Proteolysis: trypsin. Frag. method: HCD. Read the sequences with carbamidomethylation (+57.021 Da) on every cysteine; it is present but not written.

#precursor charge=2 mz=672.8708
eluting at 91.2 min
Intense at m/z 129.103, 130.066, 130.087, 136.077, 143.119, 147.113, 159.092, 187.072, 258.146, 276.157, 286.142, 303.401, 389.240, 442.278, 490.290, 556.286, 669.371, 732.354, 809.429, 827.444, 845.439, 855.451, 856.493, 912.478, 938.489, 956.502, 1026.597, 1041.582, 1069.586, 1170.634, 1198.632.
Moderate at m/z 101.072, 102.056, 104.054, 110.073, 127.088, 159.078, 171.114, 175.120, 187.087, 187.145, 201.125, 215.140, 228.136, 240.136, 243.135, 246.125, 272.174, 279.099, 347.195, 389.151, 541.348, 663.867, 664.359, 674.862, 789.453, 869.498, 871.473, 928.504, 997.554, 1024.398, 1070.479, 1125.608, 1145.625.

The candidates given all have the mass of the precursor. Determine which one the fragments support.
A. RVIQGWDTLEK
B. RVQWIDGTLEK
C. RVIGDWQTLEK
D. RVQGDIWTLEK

D, namely RVQGDIWTLEK.

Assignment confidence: confident
Peak identities: 147.113 (y(1)) | 276.157 (y(2)) | 389.240 (y(3)) | 490.290 (y(4)) | 789.453 (y(6)) | 556.286 (b(5)) | 669.371 (b(6)) | 855.451 (b(7)) | 956.502 (b(8)) | 1069.586 (b(9)) | 1198.632 (b(10)) | 129.103 (y(1)-H2O) | 130.087 (y(1)-NH3) | 258.146 (y(2)-H2O) | 1170.634 (y(10)-H2O) | 938.489 (b(8)-H2O) | 928.504 (a(8)) | 663.867 (prec-H2O++) | 664.359 (prec-NH3++) | 187.145 (int TL-CO) | 215.140 (int TL) | 228.136 (int VQ) | 243.135 (int LE) | 286.142 (int GDI) | 101.072 (imm(Q)) | 102.056 (imm(E)) | 159.092 (imm(W))